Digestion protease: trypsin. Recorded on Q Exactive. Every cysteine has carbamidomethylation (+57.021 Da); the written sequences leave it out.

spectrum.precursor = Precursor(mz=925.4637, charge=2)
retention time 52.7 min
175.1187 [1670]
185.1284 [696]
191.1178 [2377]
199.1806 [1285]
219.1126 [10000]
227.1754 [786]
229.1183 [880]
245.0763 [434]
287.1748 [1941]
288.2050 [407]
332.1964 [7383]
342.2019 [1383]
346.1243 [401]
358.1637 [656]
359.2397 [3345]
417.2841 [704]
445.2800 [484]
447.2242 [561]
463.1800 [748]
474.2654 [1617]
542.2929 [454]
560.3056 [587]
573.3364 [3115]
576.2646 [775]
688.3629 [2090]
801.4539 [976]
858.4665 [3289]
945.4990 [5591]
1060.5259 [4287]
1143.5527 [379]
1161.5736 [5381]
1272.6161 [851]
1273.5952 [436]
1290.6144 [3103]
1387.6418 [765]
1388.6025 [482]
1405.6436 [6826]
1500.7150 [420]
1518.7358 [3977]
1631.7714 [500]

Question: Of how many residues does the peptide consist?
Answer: 17 amino acid residues.

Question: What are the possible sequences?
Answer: FAILDETDSGLDVDALR
Confidence in the match: near certain
Alternatives: none

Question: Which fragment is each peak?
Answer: 219.1126: b2, 332.1964: b3, 1405.6436: y13, 945.4990: y9, 1161.5736: y11, 1060.5259: y10, 1518.7358: y14, 359.2397: y3, 858.4665: y8, 573.3364: y5, 1290.6144: y12, 191.1178: a2, 688.3629: y6, 175.1187: y1, 474.2654: y4, 342.2019: internal ILD, 199.1806: internal IL-CO, 229.1183: internal LD, 1272.6161: y12-H2O, 227.1754: internal IL, 1387.6418: y13-H2O, 417.2841: a4, 185.1284: internal AI, 560.3056: b5, 445.2800: b4, 542.2929: b5-H2O, 1273.5952: y12-NH3, 245.0763: internal DE, 1500.7150: y14-H2O, 288.2050: y2, 346.1243: internal DET, 1143.5527: y11-H2O

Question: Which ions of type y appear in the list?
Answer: y1, y2, y3, y4, y5, y6, y8, y9, y10, y11, y12, y13 and y14.

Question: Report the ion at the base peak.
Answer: m/z 219.1126 is identified as b2, representing the first 2 residues (FA), charge 1+.

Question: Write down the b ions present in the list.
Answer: b2, b3, b4 and b5.

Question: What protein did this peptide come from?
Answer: Fe-S cluster assembly ATP-binding protein (RAM_14390, A0A9R0U870), residues 168 to 184.